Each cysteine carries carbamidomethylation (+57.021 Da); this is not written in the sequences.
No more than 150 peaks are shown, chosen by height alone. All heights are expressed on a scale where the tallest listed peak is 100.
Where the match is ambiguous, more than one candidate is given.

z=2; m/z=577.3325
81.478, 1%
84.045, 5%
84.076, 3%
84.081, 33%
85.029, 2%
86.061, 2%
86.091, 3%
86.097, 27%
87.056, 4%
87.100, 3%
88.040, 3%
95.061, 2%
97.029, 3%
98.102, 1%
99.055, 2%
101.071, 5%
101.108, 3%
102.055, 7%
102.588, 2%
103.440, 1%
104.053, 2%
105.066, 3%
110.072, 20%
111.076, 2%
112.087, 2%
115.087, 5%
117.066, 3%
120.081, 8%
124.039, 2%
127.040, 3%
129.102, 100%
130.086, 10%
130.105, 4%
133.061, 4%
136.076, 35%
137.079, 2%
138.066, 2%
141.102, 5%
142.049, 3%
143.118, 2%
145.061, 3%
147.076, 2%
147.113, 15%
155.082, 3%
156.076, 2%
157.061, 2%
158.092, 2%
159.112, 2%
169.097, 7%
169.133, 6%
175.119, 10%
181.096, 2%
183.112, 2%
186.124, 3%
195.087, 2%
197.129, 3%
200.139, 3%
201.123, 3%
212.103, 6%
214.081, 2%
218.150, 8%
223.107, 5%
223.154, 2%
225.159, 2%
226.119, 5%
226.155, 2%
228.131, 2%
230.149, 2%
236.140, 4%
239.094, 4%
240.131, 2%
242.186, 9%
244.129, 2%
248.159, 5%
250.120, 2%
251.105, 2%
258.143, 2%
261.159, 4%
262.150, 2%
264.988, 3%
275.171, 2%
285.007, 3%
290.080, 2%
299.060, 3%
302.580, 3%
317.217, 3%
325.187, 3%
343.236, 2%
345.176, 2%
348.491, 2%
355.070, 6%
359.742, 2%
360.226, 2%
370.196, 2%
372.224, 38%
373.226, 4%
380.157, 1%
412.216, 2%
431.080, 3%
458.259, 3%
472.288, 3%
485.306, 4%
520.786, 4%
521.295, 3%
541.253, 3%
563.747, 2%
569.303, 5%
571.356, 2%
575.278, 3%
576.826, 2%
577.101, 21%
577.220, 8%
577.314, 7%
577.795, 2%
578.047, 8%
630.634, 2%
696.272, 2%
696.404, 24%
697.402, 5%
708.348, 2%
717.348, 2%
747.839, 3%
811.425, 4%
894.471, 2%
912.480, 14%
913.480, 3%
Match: LKTDPNLPGAK 99%
Mods: none
Chemical formula: C51H88N14O16
Bonds covered: 9 of 10
Source protein: Novel putative transporter 1, putative (PF3D7_0104800, Q8I291)
Protein's organism: Plasmodium falciparum
Neutral mass: 1152.650 Da
Residues whose order the peaks leave open: P5-N6
Fragment assignments: 84.081: immonium K-NH3, 86.097: immonium L/I, 87.056: immonium N, 87.100: immonium L/I M+1, 88.040: immonium D, 101.108: immonium K, 129.102: y1-H2O, 130.086: y1-NH3, 130.105: y1-H2O M+1, 147.113: y1, 200.139: y2-H2O, 201.123: y2-NH3, 218.150: y2, 225.159: b2-NH3, 226.119: int PGA, 242.186: b2, 258.143: y3-NH3, 275.171: y3, 325.187: int PNL, 343.236: b3, 345.176: int KTD, 372.224: y4, 373.226: y4 M+1, 458.259: b4, 485.306: y5, 520.786: y10++, 696.404: y7, 697.402: y7 M+1, 811.425: y8, 894.471: y9-H2O, 912.480: y9, 913.480: y9 M+1

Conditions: The sample under study is from Plasmodium falciparum 3D7. Sample conditions: genotype: episomal PfRbx1-myc expression; treatment: Myc-Trap immunoprecipitation; extract: anti-Myc immunoprecipitate eluate. Digestion: trypsin. Data were collected with HCD fragmentation on Q Exactive HF.